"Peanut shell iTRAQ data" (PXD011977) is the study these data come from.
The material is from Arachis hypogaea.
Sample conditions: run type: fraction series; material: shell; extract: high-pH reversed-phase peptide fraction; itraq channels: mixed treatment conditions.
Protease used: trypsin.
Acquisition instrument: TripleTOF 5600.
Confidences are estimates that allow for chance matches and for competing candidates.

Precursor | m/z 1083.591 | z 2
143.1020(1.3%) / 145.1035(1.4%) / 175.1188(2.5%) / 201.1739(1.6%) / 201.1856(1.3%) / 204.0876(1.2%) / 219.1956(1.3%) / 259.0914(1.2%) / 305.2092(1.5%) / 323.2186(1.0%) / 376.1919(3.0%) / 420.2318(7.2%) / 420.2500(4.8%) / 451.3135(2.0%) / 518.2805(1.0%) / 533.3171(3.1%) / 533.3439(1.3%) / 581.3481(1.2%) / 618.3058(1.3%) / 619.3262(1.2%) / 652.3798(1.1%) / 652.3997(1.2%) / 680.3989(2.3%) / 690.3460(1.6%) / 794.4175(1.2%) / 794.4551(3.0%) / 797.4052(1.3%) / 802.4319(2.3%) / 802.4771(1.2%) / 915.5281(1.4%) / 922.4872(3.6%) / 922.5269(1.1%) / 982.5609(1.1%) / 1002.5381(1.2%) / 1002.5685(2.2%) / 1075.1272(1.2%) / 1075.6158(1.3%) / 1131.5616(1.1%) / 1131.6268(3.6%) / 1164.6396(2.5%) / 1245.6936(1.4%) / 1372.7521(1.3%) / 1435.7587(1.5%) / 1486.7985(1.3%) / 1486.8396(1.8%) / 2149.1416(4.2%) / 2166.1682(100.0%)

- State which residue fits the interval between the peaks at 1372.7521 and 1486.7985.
  The spacing comes out at 114.0464. That corresponds to asparagine (N), residue mass 114.0429.

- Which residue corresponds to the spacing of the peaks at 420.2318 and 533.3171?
  The spacing comes out at 113.0853. That corresponds to leucine or isoleucine (L/I), residue mass 113.0841.

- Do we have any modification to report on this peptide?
  Yes: an iTRAQ 8-plex tag on the N-terminus.

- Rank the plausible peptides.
  [iTRAQ8plex]-DLFNQIESLALLESNR, probability 99%

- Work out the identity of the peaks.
  175.1188 y1, 376.1919 y3, 420.2318 b1, 533.3171 b2, 652.3997 a3, 680.3989 b3, 802.4319 y7, 915.5281 y8, 922.4872 b5, 1002.5685 y9, 1164.6396 b7, 1372.7521 y12, 1435.7587 b10, 1486.7985 y13, 2166.1682 precursor

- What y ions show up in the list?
  y1, y3, y7, y8, y9, y12 and y13.

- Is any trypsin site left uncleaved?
  It has none.

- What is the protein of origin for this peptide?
  Dolichyl-diphosphooligosaccharide--protein glycosyltransferase subunit 2 (Ahy_A06g027778, A0A445CPR3), residues 298 to 313; the same sequence is also encoded elsewhere (other genes: 1).

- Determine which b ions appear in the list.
  b1, b2, b3, b5, b7 and b10.